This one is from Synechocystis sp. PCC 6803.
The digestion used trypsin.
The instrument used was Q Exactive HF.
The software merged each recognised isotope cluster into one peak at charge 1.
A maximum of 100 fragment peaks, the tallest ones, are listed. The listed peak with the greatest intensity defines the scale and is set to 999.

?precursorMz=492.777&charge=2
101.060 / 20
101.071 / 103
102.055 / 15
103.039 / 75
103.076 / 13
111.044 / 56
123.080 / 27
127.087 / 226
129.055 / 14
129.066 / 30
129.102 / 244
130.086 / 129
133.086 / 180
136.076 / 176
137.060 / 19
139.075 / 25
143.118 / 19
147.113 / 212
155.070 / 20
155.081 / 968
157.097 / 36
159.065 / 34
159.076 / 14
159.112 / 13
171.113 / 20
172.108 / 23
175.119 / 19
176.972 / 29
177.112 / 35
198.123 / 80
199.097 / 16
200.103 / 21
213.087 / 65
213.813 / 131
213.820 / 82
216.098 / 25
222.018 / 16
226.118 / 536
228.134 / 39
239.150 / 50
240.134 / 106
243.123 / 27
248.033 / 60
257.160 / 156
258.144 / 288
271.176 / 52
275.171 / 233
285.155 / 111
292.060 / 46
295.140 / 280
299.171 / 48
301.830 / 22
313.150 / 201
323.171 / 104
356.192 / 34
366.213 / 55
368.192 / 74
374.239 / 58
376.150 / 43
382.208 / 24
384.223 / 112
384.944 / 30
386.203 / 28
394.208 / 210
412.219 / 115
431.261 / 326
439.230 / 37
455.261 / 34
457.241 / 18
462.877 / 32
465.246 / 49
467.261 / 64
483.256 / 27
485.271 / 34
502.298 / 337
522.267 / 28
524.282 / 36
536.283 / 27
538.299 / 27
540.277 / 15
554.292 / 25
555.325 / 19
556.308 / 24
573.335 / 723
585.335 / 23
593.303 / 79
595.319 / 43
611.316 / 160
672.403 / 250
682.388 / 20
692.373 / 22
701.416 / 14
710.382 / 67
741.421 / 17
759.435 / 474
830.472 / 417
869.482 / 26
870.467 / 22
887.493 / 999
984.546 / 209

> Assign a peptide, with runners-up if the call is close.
{"PGASVAAGVQK": 0.99}

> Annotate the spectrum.
y10 887.49
b2 155.08
y6 573.34
b3 226.12
y8 759.44
y9 830.47
y5 502.30
y4 431.26
y2-17 258.14
b4-18 295.14
y7 672.40
y1-18 129.10
y2 275.17
a2 127.09
y1 147.11
b5-18 394.21
precursor 984.55
b4 313.15
b8 611.32
y2-18 257.16
y1-17 130.09
b5 412.22
a5 384.22
a4 285.16
immonium Q 101.07
a3 198.12
b8-18 593.30
b9 710.38
y3 374.24
b6-18 465.25
VAAG internal 299.17
VQ internal 228.13
GV internal 157.10
a6 455.26
y5-17 485.27
AGVQ internal 356.19
GA internal 129.07
b6 483.26
b7-18 536.28
y10-18 869.48
b7 554.29
GAS internal 216.10
y6-17 556.31
y10-17 870.47
b9-18 692.37
AAG internal 200.10
VA internal 171.11
a9 682.39
VA-28 internal 143.12
y8-18 741.42
AS internal 159.08

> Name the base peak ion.
The signal at m/z 887.493 is annotated y10: the last 10 residues (GASVAAGVQK), charge 1+.

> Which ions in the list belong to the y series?
y1, y2, y3, y4, y5, y6, y7, y8, y9 and y10.